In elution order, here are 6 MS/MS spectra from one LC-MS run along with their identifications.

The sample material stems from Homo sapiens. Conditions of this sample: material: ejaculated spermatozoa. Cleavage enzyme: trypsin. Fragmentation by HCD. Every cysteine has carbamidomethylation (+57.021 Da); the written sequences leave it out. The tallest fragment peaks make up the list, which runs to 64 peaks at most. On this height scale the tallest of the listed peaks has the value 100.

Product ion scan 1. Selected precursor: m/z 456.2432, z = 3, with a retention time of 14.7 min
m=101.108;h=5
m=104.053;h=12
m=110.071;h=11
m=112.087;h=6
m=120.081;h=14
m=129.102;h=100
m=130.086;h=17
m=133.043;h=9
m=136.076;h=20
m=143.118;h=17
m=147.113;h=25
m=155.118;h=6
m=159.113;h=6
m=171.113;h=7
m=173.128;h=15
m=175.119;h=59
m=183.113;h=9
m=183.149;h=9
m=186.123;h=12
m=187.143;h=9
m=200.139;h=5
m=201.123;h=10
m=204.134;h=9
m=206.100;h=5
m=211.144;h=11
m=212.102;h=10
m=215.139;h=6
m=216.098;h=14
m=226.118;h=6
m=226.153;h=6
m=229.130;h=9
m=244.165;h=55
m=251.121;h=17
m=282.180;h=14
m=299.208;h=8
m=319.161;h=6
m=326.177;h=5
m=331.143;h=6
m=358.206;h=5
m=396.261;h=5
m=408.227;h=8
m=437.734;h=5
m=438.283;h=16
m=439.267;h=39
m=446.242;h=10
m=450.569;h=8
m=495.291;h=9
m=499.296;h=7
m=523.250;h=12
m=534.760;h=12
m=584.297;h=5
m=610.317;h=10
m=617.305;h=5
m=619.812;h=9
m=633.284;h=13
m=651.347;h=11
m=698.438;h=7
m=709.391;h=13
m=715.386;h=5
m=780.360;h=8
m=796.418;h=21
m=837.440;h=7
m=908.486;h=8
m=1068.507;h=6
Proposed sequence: KAVCASVKDFNK
Confidence in the match: 99%
Elemental formula: C59H99N17O18S
Calculated monoisotopic mass: 1365.7075 Da
Taxon: Homo sapiens
Peak identities:
m=101.108;h=5 "a1"
m=104.053;h=12 "?"
m=110.071;h=11 "?"
m=112.087;h=6 "?"
m=120.081;h=14 "imm F"
m=129.102;h=100 "y1-H2O"
m=130.086;h=17 "y1-NH3"
m=133.043;h=9 "imm C(cam)"
m=136.076;h=20 "?"
m=143.118;h=17 "?"
m=147.113;h=25 "y1"
m=155.118;h=6 "?"
m=159.113;h=6 "?"
m=171.113;h=7 "?"
m=173.128;h=15 "?"
m=175.119;h=59 "?"
m=183.113;h=9 "b2-NH3"
m=183.149;h=9 "?"
m=186.123;h=12 "?"
m=187.143;h=9 "?"
m=200.139;h=5 "b2"
m=201.123;h=10 "?"
m=204.134;h=9 "?"
m=206.100;h=5 "?"
m=211.144;h=11 "?"
m=212.102;h=10 "?"
m=215.139;h=6 "?"
m=216.098;h=14 "?"
m=226.118;h=6 "?"
m=226.153;h=6 "?"
m=229.130;h=9 "?"
m=244.165;h=55 "?"
m=251.121;h=17 "?"
m=282.180;h=14 "b3-NH3"
m=299.208;h=8 "b3"
m=319.161;h=6 "?"
m=326.177;h=5 "y5²⁺"
m=331.143;h=6 "internal AVC"
m=358.206;h=5 "?"
m=396.261;h=5 "?"
m=408.227;h=8 "y3"
m=437.734;h=5 "?"
m=438.283;h=16 "?"
m=439.267;h=39 "?"
m=446.242;h=10 "?"
m=450.569;h=8 "prec-NH3³⁺"
m=495.291;h=9 "?"
m=499.296;h=7 "?"
m=523.250;h=12 "y4"
m=534.760;h=12 "y9²⁺"
m=584.297;h=5 "y10²⁺"
m=610.317;h=10 "?"
m=617.305;h=5 "b6"
m=619.812;h=9 "y11²⁺"
m=633.284;h=13 "?"
m=651.347;h=11 "y5"
m=698.438;h=7 "?"
m=709.391;h=13 "?"
m=715.386;h=5 "?"
m=780.360;h=8 "?"
m=796.418;h=21 "?"
m=837.440;h=7 "y7"
m=908.486;h=8 "y8"
m=1068.507;h=6 "y9"

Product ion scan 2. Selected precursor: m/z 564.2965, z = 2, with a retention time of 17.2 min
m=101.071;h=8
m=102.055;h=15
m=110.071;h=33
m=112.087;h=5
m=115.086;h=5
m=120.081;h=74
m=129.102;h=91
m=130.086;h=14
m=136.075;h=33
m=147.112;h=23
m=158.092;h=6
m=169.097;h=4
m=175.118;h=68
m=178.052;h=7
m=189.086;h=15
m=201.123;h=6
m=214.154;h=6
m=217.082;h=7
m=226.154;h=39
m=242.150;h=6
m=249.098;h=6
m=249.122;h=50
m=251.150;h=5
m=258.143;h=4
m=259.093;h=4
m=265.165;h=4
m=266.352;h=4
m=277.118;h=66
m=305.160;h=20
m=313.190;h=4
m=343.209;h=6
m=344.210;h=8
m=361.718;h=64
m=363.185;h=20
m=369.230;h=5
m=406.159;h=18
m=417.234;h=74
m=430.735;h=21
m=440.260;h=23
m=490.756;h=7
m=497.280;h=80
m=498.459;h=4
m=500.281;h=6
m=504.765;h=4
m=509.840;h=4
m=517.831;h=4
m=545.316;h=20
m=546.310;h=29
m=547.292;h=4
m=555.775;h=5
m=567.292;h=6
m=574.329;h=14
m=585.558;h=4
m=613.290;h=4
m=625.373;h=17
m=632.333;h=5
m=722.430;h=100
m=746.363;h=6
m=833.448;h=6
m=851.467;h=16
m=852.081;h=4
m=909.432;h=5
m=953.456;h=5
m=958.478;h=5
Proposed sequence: FEEPKGPPAR
Confidence in the match: 99%
Elemental formula: C51H78N14O15
Calculated monoisotopic mass: 1126.5771 Da
Taxon: Homo sapiens
Peak identities:
m=101.071;h=8 "?"
m=102.055;h=15 "imm E"
m=110.071;h=33 "?"
m=112.087;h=5 "imm R-NH3"
m=115.086;h=5 "?"
m=120.081;h=74 "imm F"
m=129.102;h=91 "?"
m=130.086;h=14 "?"
m=136.075;h=33 "?"
m=147.112;h=23 "?"
m=158.092;h=6 "y1-NH3"
m=169.097;h=4 "internal PA"
m=175.118;h=68 "y1"
m=178.052;h=7 "?"
m=189.086;h=15 "?"
m=201.123;h=6 "?"
m=214.154;h=6 "?"
m=217.082;h=7 "?"
m=226.154;h=39 "internal PK"
m=242.150;h=6 "?"
m=249.098;h=6 "?"
m=249.122;h=50 "a2"
m=251.150;h=5 "?"
m=258.143;h=4 "?"
m=259.093;h=4 "internal EE"
m=265.165;h=4 "?"
m=266.352;h=4 "?"
m=277.118;h=66 "b2"
m=305.160;h=20 "?"
m=313.190;h=4 "y6²⁺"
m=343.209;h=6 "y3"
m=344.210;h=8 "?"
m=361.718;h=64 "y7²⁺"
m=363.185;h=20 "?"
m=369.230;h=5 "?"
m=406.159;h=18 "b3"
m=417.234;h=74 "y8-H2O²⁺"
m=430.735;h=21 "?"
m=440.260;h=23 "y4"
m=490.756;h=7 "y9²⁺"
m=497.280;h=80 "y5"
m=498.459;h=4 "?"
m=500.281;h=6 "?"
m=504.765;h=4 "?"
m=509.840;h=4 "?"
m=517.831;h=4 "?"
m=545.316;h=20 "?"
m=546.310;h=29 "?"
m=547.292;h=4 "?"
m=555.775;h=5 "prec-NH3²⁺"
m=567.292;h=6 "?"
m=574.329;h=14 "?"
m=585.558;h=4 "?"
m=613.290;h=4 "b5-H2O"
m=625.373;h=17 "y6"
m=632.333;h=5 "?"
m=722.430;h=100 "y7"
m=746.363;h=6 "?"
m=833.448;h=6 "y8-H2O"
m=851.467;h=16 "y8"
m=852.081;h=4 "?"
m=909.432;h=5 "?"
m=953.456;h=5 "b9"
m=958.478;h=5 "?"

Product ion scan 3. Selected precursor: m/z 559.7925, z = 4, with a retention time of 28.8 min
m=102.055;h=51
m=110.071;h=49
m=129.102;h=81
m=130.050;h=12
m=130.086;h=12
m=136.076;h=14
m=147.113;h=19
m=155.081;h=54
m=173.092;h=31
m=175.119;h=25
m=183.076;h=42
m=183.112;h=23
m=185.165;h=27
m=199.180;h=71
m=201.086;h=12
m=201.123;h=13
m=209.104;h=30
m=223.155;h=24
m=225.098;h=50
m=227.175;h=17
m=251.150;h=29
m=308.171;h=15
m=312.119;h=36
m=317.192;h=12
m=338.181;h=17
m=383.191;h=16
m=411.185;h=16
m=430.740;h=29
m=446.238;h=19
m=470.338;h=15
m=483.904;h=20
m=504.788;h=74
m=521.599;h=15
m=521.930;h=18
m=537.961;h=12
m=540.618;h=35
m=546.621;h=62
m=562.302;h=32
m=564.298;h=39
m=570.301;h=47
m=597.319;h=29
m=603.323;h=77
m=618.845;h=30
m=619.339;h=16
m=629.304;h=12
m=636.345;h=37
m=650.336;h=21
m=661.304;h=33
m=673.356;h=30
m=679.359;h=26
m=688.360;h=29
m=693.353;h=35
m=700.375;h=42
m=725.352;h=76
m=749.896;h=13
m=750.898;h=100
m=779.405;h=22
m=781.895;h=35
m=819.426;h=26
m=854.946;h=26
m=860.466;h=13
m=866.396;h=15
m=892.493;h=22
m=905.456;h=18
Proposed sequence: EAEVVAHTYLDSHRVEKPR
Confidence in the match: 99%
Elemental formula: C97H154N30O31
Calculated monoisotopic mass: 2235.1396 Da
Taxon: Homo sapiens
Peak identities:
m=102.055;h=51 "a1"
m=110.071;h=49 "imm H"
m=129.102;h=81 "?"
m=130.050;h=12 "?"
m=130.086;h=12 "?"
m=136.076;h=14 "imm Y"
m=147.113;h=19 "?"
m=155.081;h=54 "?"
m=173.092;h=31 "a2"
m=175.119;h=25 "y1"
m=183.076;h=42 "b2-H2O"
m=183.112;h=23 "?"
m=185.165;h=27 "?"
m=199.180;h=71 "?"
m=201.086;h=12 "b2"
m=201.123;h=13 "?"
m=209.104;h=30 "internal AH"
m=223.155;h=24 "?"
m=225.098;h=50 "internal SH"
m=227.175;h=17 "?"
m=251.150;h=29 "?"
m=308.171;h=15 "internal VAH"
m=312.119;h=36 "b3-H2O"
m=317.192;h=12 "?"
m=338.181;h=17 "?"
m=383.191;h=16 "?"
m=411.185;h=16 "b4-H2O"
m=430.740;h=29 "?"
m=446.238;h=19 "?"
m=470.338;h=15 "?"
m=483.904;h=20 "?"
m=504.788;h=74 "y8²⁺"
m=521.599;h=15 "?"
m=521.930;h=18 "?"
m=537.961;h=12 "?"
m=540.618;h=35 "?"
m=546.621;h=62 "y13³⁺"
m=562.302;h=32 "y9²⁺"
m=564.298;h=39 "?"
m=570.301;h=47 "y14³⁺"
m=597.319;h=29 "?"
m=603.323;h=77 "y15³⁺"
m=618.845;h=30 "y10²⁺"
m=619.339;h=16 "?"
m=629.304;h=12 "?"
m=636.345;h=37 "y16³⁺"
m=650.336;h=21 "?"
m=661.304;h=33 "?"
m=673.356;h=30 "?"
m=679.359;h=26 "y17³⁺"
m=688.360;h=29 "?"
m=693.353;h=35 "?"
m=700.375;h=42 "y11²⁺"
m=725.352;h=76 "?"
m=749.896;h=13 "?"
m=750.898;h=100 "y12²⁺"
m=779.405;h=22 "?"
m=781.895;h=35 "?"
m=819.426;h=26 "y13²⁺"
m=854.946;h=26 "y14²⁺"
m=860.466;h=13 "?"
m=866.396;h=15 "?"
m=892.493;h=22 "?"
m=905.456;h=18 "?"

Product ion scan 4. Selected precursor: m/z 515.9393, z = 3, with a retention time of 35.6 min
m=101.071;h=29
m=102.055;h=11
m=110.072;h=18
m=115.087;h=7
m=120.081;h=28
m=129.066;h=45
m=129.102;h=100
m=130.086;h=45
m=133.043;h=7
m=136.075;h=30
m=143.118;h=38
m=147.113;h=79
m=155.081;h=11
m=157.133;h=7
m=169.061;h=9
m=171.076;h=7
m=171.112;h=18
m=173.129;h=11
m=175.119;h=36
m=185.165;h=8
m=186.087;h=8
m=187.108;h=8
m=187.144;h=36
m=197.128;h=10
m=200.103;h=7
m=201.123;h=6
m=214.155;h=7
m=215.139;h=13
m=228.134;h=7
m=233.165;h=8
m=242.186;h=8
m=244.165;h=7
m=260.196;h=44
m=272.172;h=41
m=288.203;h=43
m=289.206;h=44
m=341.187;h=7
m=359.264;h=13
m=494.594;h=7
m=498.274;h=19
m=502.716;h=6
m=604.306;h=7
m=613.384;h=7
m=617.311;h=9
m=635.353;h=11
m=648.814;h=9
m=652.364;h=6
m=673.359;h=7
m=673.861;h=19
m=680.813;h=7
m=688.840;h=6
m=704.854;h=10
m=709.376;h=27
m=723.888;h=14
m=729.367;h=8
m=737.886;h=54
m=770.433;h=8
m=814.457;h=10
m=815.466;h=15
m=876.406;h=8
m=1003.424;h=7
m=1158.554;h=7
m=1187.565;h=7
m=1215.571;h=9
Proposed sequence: AGAIRTDDNCIVLK
Confidence in the match: 99%
Elemental formula: C64H112N20O22S
Calculated monoisotopic mass: 1544.7981 Da
Taxon: Homo sapiens
Peak identities:
m=101.071;h=29 "a2"
m=102.055;h=11 "?"
m=110.072;h=18 "?"
m=115.087;h=7 "?"
m=120.081;h=28 "?"
m=129.066;h=45 "b2"
m=129.102;h=100 "y1-H2O"
m=130.086;h=45 "y1-NH3"
m=133.043;h=7 "imm C(cam)"
m=136.075;h=30 "?"
m=143.118;h=38 "?"
m=147.113;h=79 "y1"
m=155.081;h=11 "?"
m=157.133;h=7 "?"
m=169.061;h=9 "?"
m=171.076;h=7 "?"
m=171.112;h=18 "?"
m=173.129;h=11 "?"
m=175.119;h=36 "?"
m=185.165;h=8 "?"
m=186.087;h=8 "?"
m=187.108;h=8 "?"
m=187.144;h=36 "?"
m=197.128;h=10 "?"
m=200.103;h=7 "b3"
m=201.123;h=6 "?"
m=214.155;h=7 "?"
m=215.139;h=13 "?"
m=228.134;h=7 "?"
m=233.165;h=8 "?"
m=242.186;h=8 "y2-H2O"
m=244.165;h=7 "?"
m=260.196;h=44 "y2"
m=272.172;h=41 "?"
m=288.203;h=43 "?"
m=289.206;h=44 "?"
m=341.187;h=7 "?"
m=359.264;h=13 "y3"
m=494.594;h=7 "?"
m=498.274;h=19 "?"
m=502.716;h=6 "?"
m=604.306;h=7 "?"
m=613.384;h=7 "?"
m=617.311;h=9 "y10²⁺"
m=635.353;h=11 "?"
m=648.814;h=9 "?"
m=652.364;h=6 "?"
m=673.359;h=7 "?"
m=673.861;h=19 "y11²⁺"
m=680.813;h=7 "?"
m=688.840;h=6 "?"
m=704.854;h=10 "?"
m=709.376;h=27 "y12²⁺"
m=723.888;h=14 "?"
m=729.367;h=8 "y13-NH3²⁺"
m=737.886;h=54 "y13²⁺"
m=770.433;h=8 "?"
m=814.457;h=10 "?"
m=815.466;h=15 "?"
m=876.406;h=8 "?"
m=1003.424;h=7 "?"
m=1158.554;h=7 "?"
m=1187.565;h=7 "?"
m=1215.571;h=9 "?"

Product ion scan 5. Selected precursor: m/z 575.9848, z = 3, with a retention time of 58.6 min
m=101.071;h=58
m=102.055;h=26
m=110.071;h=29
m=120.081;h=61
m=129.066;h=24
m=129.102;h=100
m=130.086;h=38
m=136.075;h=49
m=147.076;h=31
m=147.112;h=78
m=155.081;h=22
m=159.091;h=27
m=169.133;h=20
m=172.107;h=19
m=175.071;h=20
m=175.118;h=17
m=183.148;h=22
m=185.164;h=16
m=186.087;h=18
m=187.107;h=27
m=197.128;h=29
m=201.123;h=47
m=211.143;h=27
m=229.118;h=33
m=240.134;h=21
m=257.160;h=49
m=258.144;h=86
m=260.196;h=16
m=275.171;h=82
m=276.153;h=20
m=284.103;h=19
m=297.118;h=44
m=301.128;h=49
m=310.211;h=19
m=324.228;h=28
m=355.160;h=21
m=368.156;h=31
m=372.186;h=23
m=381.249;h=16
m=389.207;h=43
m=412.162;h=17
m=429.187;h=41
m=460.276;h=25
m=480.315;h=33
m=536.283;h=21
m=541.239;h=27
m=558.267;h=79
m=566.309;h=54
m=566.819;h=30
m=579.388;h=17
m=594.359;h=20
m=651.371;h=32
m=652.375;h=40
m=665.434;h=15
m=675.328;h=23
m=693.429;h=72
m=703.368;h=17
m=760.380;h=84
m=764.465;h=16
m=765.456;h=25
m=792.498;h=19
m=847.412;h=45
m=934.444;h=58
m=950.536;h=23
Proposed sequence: VPIIGVGGVSSGQDALEK
Confidence in the match: 99%
Elemental formula: C75H128N20O26
Calculated monoisotopic mass: 1724.9309 Da
Taxon: Homo sapiens
Peak identities:
m=101.071;h=58 "imm Q"
m=102.055;h=26 "imm E"
m=110.071;h=29 "?"
m=120.081;h=61 "?"
m=129.066;h=24 "?"
m=129.102;h=100 "y1-H2O"
m=130.086;h=38 "y1-NH3"
m=136.075;h=49 "?"
m=147.076;h=31 "?"
m=147.112;h=78 "y1"
m=155.081;h=22 "?"
m=159.091;h=27 "?"
m=169.133;h=20 "a2"
m=172.107;h=19 "?"
m=175.071;h=20 "?"
m=175.118;h=17 "?"
m=183.148;h=22 "?"
m=185.164;h=16 "?"
m=186.087;h=18 "?"
m=187.107;h=27 "?"
m=197.128;h=29 "b2"
m=201.123;h=47 "?"
m=211.143;h=27 "?"
m=229.118;h=33 "?"
m=240.134;h=21 "?"
m=257.160;h=49 "?"
m=258.144;h=86 "y2-H2O"
m=260.196;h=16 "?"
m=275.171;h=82 "?"
m=276.153;h=20 "y2"
m=284.103;h=19 "?"
m=297.118;h=44 "?"
m=301.128;h=49 "?"
m=310.211;h=19 "b3"
m=324.228;h=28 "internal PII"
m=355.160;h=21 "?"
m=368.156;h=31 "?"
m=372.186;h=23 "y7-NH3²⁺"
m=381.249;h=16 "internal PIIG"
m=389.207;h=43 "?"
m=412.162;h=17 "?"
m=429.187;h=41 "?"
m=460.276;h=25 "y4"
m=480.315;h=33 "b5"
m=536.283;h=21 "?"
m=541.239;h=27 "?"
m=558.267;h=79 "y5-NH3"
m=566.309;h=54 "?"
m=566.819;h=30 "?"
m=579.388;h=17 "b6"
m=594.359;h=20 "?"
m=651.371;h=32 "?"
m=652.375;h=40 "?"
m=665.434;h=15 "a8"
m=675.328;h=23 "?"
m=693.429;h=72 "b8"
m=703.368;h=17 "y6"
m=760.380;h=84 "y7"
m=764.465;h=16 "?"
m=765.456;h=25 "?"
m=792.498;h=19 "b9"
m=847.412;h=45 "y8"
m=934.444;h=58 "y9"
m=950.536;h=23 "?"

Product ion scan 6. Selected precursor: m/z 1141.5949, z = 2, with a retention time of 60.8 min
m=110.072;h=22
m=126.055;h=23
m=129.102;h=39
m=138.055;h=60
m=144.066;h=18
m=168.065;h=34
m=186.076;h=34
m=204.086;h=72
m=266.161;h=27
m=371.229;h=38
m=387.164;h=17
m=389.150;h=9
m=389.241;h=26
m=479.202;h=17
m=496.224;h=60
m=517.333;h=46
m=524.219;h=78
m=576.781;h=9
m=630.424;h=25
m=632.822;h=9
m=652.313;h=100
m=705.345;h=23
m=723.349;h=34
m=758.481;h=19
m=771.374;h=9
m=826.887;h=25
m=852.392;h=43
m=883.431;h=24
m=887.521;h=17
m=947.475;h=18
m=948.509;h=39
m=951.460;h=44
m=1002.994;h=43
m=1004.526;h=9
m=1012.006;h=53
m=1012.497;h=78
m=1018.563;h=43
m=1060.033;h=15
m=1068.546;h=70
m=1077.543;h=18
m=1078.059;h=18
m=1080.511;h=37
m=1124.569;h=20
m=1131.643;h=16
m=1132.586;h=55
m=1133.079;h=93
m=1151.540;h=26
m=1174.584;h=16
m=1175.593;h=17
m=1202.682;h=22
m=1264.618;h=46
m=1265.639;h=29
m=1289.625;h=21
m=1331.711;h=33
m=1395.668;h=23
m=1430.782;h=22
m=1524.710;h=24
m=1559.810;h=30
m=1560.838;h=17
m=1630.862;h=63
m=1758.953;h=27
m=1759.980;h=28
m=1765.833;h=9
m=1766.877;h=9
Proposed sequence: SGNQHKAEVEAIMEQLKELK
Confidence in the match: 99%
Elemental formula: C97H164N28O33S
Calculated monoisotopic mass: 2281.1736 Da
Taxon: Homo sapiens
Peak identities:
m=110.072;h=22 "imm H"
m=126.055;h=23 "?"
m=129.102;h=39 "y1-H2O"
m=138.055;h=60 "?"
m=144.066;h=18 "?"
m=168.065;h=34 "?"
m=186.076;h=34 "?"
m=204.086;h=72 "?"
m=266.161;h=27 "internal HK"
m=371.229;h=38 "y3-H2O"
m=387.164;h=17 "b4"
m=389.150;h=9 "internal MEQ"
m=389.241;h=26 "y3"
m=479.202;h=17 "?"
m=496.224;h=60 "a5"
m=517.333;h=46 "y4"
m=524.219;h=78 "b5"
m=576.781;h=9 "?"
m=630.424;h=25 "y5"
m=632.822;h=9 "b12²⁺"
m=652.313;h=100 "b6"
m=705.345;h=23 "b7-H2O"
m=723.349;h=34 "b7"
m=758.481;h=19 "y6"
m=771.374;h=9 "?"
m=826.887;h=25 "b15²⁺"
m=852.392;h=43 "b8"
m=883.431;h=24 "b16²⁺"
m=887.521;h=17 "y7"
m=947.475;h=18 "b17²⁺"
m=948.509;h=39 "y16²⁺"
m=951.460;h=44 "b9"
m=1002.994;h=43 "b18-H2O²⁺"
m=1004.526;h=9 "?"
m=1012.006;h=53 "b18²⁺"
m=1012.497;h=78 "?"
m=1018.563;h=43 "y8"
m=1060.033;h=15 "b19-NH3²⁺"
m=1068.546;h=70 "b19²⁺"
m=1077.543;h=18 "?"
m=1078.059;h=18 "?"
m=1080.511;h=37 "b10"
m=1124.569;h=20 "?"
m=1131.643;h=16 "y9"
m=1132.586;h=55 "prec-H2O²⁺"
m=1133.079;h=93 "prec-NH3²⁺"
m=1151.540;h=26 "b11"
m=1174.584;h=16 "?"
m=1175.593;h=17 "?"
m=1202.682;h=22 "y10"
m=1264.618;h=46 "b12"
m=1265.639;h=29 "?"
m=1289.625;h=21 "?"
m=1331.711;h=33 "y11"
m=1395.668;h=23 "b13"
m=1430.782;h=22 "y12"
m=1524.710;h=24 "b14"
m=1559.810;h=30 "y13"
m=1560.838;h=17 "?"
m=1630.862;h=63 "y14"
m=1758.953;h=27 "y15"
m=1759.980;h=28 "?"
m=1765.833;h=9 "b16"
m=1766.877;h=9 "?"